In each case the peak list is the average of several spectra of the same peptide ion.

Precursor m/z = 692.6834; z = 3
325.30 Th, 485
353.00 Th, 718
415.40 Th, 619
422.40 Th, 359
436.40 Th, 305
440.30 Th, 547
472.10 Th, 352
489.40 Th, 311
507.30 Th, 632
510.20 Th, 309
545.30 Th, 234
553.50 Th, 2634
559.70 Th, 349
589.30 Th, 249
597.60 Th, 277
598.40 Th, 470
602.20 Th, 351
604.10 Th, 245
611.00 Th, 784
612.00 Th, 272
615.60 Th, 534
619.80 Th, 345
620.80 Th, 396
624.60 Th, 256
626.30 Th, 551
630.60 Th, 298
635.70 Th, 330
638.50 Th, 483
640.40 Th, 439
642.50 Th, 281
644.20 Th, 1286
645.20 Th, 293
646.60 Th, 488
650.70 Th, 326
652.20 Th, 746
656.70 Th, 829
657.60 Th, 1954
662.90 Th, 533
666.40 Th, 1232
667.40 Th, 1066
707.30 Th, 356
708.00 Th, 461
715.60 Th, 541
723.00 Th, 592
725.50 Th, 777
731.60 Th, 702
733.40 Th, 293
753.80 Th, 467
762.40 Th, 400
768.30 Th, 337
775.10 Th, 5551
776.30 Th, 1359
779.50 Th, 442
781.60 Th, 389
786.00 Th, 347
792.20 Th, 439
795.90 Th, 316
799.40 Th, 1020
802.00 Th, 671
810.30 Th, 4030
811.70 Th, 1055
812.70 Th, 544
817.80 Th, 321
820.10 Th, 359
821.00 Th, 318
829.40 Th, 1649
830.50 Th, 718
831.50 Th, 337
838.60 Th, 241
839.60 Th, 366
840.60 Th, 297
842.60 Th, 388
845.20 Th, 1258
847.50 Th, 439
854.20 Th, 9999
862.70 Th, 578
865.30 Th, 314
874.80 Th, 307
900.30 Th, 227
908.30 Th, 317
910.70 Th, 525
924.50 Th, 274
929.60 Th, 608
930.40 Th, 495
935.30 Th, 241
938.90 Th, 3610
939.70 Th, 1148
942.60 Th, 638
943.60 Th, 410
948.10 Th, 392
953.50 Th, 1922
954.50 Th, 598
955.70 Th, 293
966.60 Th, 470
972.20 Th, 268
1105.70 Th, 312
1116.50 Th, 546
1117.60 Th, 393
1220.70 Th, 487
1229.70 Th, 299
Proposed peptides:
- QAGLSASQLDYINAHATSTK [0.99]
Modified residues: none | Formula: C88H142N26O32 | Monoisotopic mass: 2075.0283 Da | Species: Schizosaccharomyces pombe | Residues the ladder does not order: Q1-A2, G3-L4, S7-L9, N13-A14, A16-K20
Explained peaks:
m/z 507.30: y5
m/z 644.20: y6
m/z 829.40: y8
m/z 942.60: y9
m/z 1105.70: y10
m/z 553.50: y10++
m/z 1220.70: y11
m/z 775.10: y14++
m/z 810.30: y15++
m/z 854.20: y16++
m/z 938.90: y18++
m/z 845.20: y16-H2O++
m/z 953.50: b10-H2O
m/z 645.20: y6 isotope
m/z 830.50: y8 isotope
m/z 943.60: y9 isotope
m/z 954.50: b10-H2O isotope

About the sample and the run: Organism: Schizosaccharomyces pombe. The data were collected using CID fragmentation. Low-resolution MS/MS; allow 0.5 m/z on fragment masses.